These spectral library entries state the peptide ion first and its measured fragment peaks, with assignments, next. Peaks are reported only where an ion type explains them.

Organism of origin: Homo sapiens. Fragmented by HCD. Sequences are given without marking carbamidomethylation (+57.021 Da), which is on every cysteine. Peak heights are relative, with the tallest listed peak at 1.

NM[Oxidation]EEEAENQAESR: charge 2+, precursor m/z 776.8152
(198.088,0.09) [b2-CH4SO] (262.087,1.00) [b2] (262.152,0.50) [y2] (327.133,0.12) [b3-CH4SO] (391.130,0.22) [b3] (391.193,0.24) [y3] (462.232,0.45) [y4] (520.176,0.15) [b4]
(590.291,0.16) [y5] (704.335,0.57) [y6] (833.379,0.62) [y7] (904.416,0.92) [y8] (1033.463,0.61) [y9] (1162.509,0.69) [y10] (1273.536,0.17) [y11-H2O] (1291.542,0.96) [y11]
Conf.: 99%

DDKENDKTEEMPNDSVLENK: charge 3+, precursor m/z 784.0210
(129.103,0.36) [y1-H2O] (130.087,0.03) [y1-NH3] (147.113,0.06) [y1] (212.103,0.07) [int PN] (231.098,0.07) [int TE] (244.130,0.08) [y2-NH3] (261.157,0.29) [y2] (327.131,0.16) [int PND]
(372.187,0.07) [y3-H2O] (390.200,0.11) [y3] (470.191,0.03) [b4-H2O] (499.745,0.03) [y9-NH3^2+] (500.247,0.03) [y9-NH3^2+ isotope] (503.283,0.22) [y4] (508.258,0.69) [y9^2+] (513.234,0.05) [int PNDSV]
(538.229,0.03) [b9^2+] (573.777,0.07) [y10^2+] (594.248,0.07) [b10-NH3^2+] (602.242,0.07) [b5] (602.755,0.15) [b10^2+] (659.271,0.10) [b11-H2O^2+] (668.277,0.17) [b11^2+] (689.380,0.17) [y6]
(717.268,0.18) [b6] (753.339,0.03) [y13^2+] (778.017,0.07) [parent-H2O^3+] (778.351,0.11) [parent-NH3^3+] (804.411,0.15) [y7] (817.388,0.03) [y14^2+] (831.343,0.06) [b14^2+] (845.361,0.09) [b7]
(915.385,0.05) [b16-H2O^2+] (918.452,0.23) [y8] (996.451,0.07) [y17^2+] (996.954,0.09) [y17^2+ isotope] (998.480,0.08) [y9-NH3] (1015.509,1.00) [y9] (1146.541,0.09) [y10] (1204.505,0.08) [b10]
(1318.518,0.05) [b11-NH3] (1335.541,0.22) [b11]
Conf.: 99%